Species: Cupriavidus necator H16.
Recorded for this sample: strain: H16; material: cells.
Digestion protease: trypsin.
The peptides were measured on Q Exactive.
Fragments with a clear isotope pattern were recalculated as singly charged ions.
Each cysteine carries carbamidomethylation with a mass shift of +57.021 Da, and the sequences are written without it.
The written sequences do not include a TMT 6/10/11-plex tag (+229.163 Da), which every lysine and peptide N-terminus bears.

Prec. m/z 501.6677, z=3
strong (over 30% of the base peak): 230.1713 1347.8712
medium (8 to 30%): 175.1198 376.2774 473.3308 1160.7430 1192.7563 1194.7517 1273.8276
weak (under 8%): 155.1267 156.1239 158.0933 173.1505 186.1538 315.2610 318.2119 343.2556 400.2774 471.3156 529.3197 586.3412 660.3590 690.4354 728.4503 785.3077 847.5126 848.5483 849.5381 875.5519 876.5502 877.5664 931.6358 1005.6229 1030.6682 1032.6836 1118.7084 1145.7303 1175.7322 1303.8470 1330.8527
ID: LGATTKPK
Reliability: firm, 99%
PTMs: only the fixed ones
Error: +0.8 ppm
Intensity explained: 36%
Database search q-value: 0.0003
Observed mass: 1501.981 Da
Peptide ends: one end was not made by the enzyme
What each peak is: {"230.1713": "tag ion", "315.2610": "a1+", "343.2556": "b1+", "376.2774": "y1+", "400.2774": "b2+", "471.3156": "b3+", "473.3308": "y2+", "931.6358": "y4+", "1030.6682": "b6+", "1032.6836": "y5+", "1160.7430": "y7+"}